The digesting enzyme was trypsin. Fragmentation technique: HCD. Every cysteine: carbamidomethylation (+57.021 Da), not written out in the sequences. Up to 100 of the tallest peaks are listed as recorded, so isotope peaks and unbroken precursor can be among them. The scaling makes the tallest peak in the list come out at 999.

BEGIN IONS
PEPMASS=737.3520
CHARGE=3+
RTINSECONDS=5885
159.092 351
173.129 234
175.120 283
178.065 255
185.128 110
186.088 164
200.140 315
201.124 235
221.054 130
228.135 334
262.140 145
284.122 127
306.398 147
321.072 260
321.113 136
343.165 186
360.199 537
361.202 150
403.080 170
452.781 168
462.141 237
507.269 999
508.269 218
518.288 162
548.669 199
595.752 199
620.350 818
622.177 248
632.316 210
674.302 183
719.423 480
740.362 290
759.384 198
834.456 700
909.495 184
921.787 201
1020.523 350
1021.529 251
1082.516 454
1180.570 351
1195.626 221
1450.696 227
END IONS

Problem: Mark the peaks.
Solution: 175.120: y1 +R, 360.199: y3 +GQ, 507.269: y4 +F, 620.350: y5 +L, 719.423: y6 +V, 834.456: y7 +D, 1020.523: y8 +W, 1180.570: y9 +C, 228.135: b2 +NL, 343.165: b3 +D, 740.362: b7-NH3, 200.140: a2, 185.128: AI internal, 186.088: GQ internal, 321.072: CC internal, 622.177: CCWD internal, 159.092: imm(W), 361.202: y3 iso1, 508.269: y4 iso1, 1021.529: y8 iso1

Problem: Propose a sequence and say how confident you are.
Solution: NLDLETAICCWDVLFGQR
Estimated probability: 0.99
Competing matches: none